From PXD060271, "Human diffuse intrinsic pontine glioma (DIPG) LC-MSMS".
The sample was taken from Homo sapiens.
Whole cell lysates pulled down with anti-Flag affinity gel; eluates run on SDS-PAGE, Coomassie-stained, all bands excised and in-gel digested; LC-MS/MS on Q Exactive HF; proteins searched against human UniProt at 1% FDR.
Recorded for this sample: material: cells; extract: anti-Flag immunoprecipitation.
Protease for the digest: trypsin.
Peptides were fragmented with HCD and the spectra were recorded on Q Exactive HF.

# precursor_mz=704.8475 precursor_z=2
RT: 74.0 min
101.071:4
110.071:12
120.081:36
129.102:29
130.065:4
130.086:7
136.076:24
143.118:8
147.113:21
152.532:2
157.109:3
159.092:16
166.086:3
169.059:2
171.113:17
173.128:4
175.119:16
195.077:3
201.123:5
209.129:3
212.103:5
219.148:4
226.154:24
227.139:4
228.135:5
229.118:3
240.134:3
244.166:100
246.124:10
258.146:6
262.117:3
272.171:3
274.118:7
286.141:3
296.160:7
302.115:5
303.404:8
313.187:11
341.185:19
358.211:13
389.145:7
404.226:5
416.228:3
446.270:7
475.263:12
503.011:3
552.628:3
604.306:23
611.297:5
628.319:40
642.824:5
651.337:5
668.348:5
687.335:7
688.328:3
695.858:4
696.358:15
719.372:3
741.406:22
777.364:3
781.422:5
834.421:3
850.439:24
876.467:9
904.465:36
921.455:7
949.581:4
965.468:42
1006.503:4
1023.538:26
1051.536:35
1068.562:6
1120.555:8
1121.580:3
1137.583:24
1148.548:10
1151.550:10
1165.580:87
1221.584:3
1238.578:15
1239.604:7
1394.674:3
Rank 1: VASWDFVEATQR
Conf.: 99%
Explained intensity: 24%
Cleavages seen: 8 of 11
Neutral mass: 1407.680 Da
Residues whose order the peaks leave open: V1-A2, F6-V7, T10-Q11
Peak identities:
immonium Q 101.071
immonium F 120.081
a2 143.118
y1-H2O 157.109
immonium W 159.092
b2 171.113
y1 175.119
b3-H2O 240.134
b3 258.146
internal SWD 389.145
y3 404.226
y4 475.263
y5 604.306
y7 850.439
y8 965.468
y9 1151.550
y10 1238.578